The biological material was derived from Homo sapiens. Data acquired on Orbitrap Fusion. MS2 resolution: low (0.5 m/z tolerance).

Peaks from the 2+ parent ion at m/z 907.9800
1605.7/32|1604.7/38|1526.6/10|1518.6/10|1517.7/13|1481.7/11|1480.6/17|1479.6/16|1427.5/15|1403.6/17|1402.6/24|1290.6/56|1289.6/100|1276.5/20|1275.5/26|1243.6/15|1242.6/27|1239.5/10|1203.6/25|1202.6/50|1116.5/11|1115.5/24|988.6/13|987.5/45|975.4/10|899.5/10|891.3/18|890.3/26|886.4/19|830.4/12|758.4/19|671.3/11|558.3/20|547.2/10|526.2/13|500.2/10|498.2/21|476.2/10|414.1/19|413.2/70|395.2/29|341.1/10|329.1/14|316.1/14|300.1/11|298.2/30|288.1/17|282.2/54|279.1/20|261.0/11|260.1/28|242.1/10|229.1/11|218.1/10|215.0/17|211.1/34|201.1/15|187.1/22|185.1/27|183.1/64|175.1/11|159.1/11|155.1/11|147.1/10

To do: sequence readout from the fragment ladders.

The precursor m/z of 907.9800 at charge 2+ translates to a neutral mass of 1813.945 Da.

With water plus a proton (19.018) as the starting point, the y ladder from the C-terminus reads:
y ion 185.1: +166.1 = an unassigned stretch
y ion 282.2: +97.1 = P
y ion 395.2: +113.0 = L/I
y ion 558.3: +163.1 = Y
y ion 671.3: +113.0 = L/I
y ion 758.4: +87.1 = S
y ion 886.4: +128.0 = K/Q
y ion 987.5: +101.1 = T
y ion 1115.5: +128.0 = K/Q
y ion 1202.6: +87.1 = S
y ion 1289.6: +87.0 = S
y ion 1517.7: +228.1 = a gap that could be D + L/I, or E + V, or M + P, or N + N
y ion 1604.7: +87.0 = S
Going from the last y ion to the whole peptide (MH+): 210.3 = a gap that could be L/I + P

Take a proton (1.007) as the start and read the b series from the N-terminus:
b2 211.1: +210.1 = a gap that could be L/I + P
b3 298.2: +87.1 = S
b4 413.2: +115.0 = D
b5 526.2: +113.0 = L/I

Putting the steps together: [210.1]SDLSS(K/Q)T(K/Q)SLYLP[166.1]. This is not a full sequence. Each L may be isoleucine.

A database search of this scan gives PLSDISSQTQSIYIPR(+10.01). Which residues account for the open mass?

210.1 = PL (calculated 210.137)
166.1 = R(+10.01) (calculated 166.109)
The peptide's calculated mass is 1813.945 Da.

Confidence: 99%
Assignments: 183.1 is a2, 185.1 is y1, 211.1 is b2, 282.2 is y2, 298.2 is b3, 395.2 is y3, 413.2 is b4, 414.1 is b4 isotope, 498.2 is a5, 526.2 is b5, 558.3 is y4, 671.3 is y5, 758.4 is y6, 886.4 is y7, 987.5 is y8, 988.6 is y8 isotope, 1115.5 is y9, 1116.5 is y9 isotope, 1202.6 is y10, 1203.6 is y10 isotope, 1239.5 is b12-H2O, 1289.6 is y11, 1290.6 is y11 isotope, 1402.6 is y12 or b13-H2O, 1517.7 is y13, 1518.6 is y13 isotope, 1604.7 is y14, 1605.7 is y14 isotope